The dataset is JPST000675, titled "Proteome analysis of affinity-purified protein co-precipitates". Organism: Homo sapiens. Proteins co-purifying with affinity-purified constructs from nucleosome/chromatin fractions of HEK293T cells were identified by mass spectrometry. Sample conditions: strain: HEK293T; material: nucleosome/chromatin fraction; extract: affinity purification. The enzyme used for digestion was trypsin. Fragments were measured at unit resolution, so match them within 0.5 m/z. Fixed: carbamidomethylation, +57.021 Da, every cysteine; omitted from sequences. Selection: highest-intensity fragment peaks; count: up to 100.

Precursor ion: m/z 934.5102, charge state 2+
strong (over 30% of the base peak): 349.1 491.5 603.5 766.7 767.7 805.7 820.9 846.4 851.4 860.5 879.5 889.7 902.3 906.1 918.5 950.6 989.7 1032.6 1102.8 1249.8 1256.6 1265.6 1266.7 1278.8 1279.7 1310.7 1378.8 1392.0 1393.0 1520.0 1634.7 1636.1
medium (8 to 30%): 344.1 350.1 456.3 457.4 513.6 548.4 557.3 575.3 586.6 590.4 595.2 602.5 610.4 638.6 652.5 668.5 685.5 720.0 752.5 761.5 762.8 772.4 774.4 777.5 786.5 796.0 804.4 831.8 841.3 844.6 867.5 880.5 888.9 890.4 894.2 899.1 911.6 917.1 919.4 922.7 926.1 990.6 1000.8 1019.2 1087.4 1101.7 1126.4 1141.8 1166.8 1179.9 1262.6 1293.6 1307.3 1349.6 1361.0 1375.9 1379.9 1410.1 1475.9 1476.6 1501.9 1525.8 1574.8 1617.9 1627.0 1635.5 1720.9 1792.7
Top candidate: KLTFLYLANDVIQN[Deamidated]SK
Confidence: 90%
Other contenders: KLTFLYLANDVIQ[Deamidated]NSK [5%]
These differ only in where the modification sits.
Chemical formula: C86H138N20O26; Matched intensity: 44%; Bond coverage: 12 of 15; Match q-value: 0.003; Observed mass: 1867.006 Da; Order not fixed by the main ion series: K1-L2, D10-V11, S15-K16
Assigned peaks (best match):
349.1,y3+
350.1,y3+ M+1
586.6,b5-NH3+
590.4,y5+
603.5,b5+
766.7,b6+
767.7,b6+ M+1
786.5,y7-H2O+
804.4,y7+
879.5,b7+
880.5,b7+ M+1
918.5,y8+
919.4,y8+ M+1
950.6,b8+
989.7,y9+
990.6,y9+ M+1
1102.8,y10+
1265.6,y11+
1266.7,y11+ M+1
1278.8,b11+
1279.7,b11+ M+1
1378.8,y12+
1379.9,y12+ M+1
1392.0,b12+
1501.9,b13-H2O+
1520.0,b13+
1525.8,y13+
1617.9,b14-NH3+
1627.0,y14+
1634.7,b14+
1635.5,b14+ M+1